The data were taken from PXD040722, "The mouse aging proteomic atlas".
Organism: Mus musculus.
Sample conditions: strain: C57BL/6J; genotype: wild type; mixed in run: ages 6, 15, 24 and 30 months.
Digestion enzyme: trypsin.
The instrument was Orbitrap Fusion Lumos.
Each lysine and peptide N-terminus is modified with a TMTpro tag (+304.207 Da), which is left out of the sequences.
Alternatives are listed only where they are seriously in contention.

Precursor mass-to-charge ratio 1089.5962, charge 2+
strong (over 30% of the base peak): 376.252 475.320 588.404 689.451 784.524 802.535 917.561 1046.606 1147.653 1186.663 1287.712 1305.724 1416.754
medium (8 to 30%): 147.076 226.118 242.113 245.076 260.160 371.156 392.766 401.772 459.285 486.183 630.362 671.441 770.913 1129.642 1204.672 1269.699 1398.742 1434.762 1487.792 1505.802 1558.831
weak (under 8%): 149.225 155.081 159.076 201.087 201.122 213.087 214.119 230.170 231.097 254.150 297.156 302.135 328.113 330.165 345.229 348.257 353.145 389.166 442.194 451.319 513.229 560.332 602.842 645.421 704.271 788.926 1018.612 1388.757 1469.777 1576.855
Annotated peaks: y(1)+ +Q at 147.076; y(2)+ +L at 260.160; b(1)+ +A at 376.252; b(2)+ +V at 475.320; b(3)+ +L at 588.404; b(4)+ +T at 689.451; b(5)+ +I at 802.535; b(6)+ +D at 917.561; b(7)+ +E at 1046.606; b(8)+ +T at 1147.653; b(9)+ +G at 1204.672; b(10)+ +T at 1305.724; b(11)+ +E at 1434.762; b(12)+ +A at 1505.802; b(4)-H2O+ at 671.441; b(5)-H2O+ at 784.524; b(8)-H2O+ at 1129.642; b(9)-H2O+ at 1186.663; b(10)-H2O+ at 1287.712; b(11)-H2O+ at 1416.754; b(12)-H2O+ at 1487.792; b(13)-H2O+ at 1558.831; a(1)+ at 348.257; a(7)+ at 1018.612; internal TG at 159.076; internal EA at 201.087; internal TV at 201.122; internal ET-H2O at 213.087; internal AAA at 214.119; internal ET at 231.097; internal DE at 245.076; internal TEA at 302.135; internal TID at 330.165; internal ETGT at 389.166
ID: AVLTIDETGTEAAAATVLQ (confidence 99%)
PTMs: only the fixed ones
Precursor error: +1.2 ppm
Intensity explained: 80%
Bonds covered: 14 of 18
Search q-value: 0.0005
Precursor neutral mass: 2177.178 Da
Cleavage: one end was not made by the enzyme
Residues the ladder does not order: A13-V17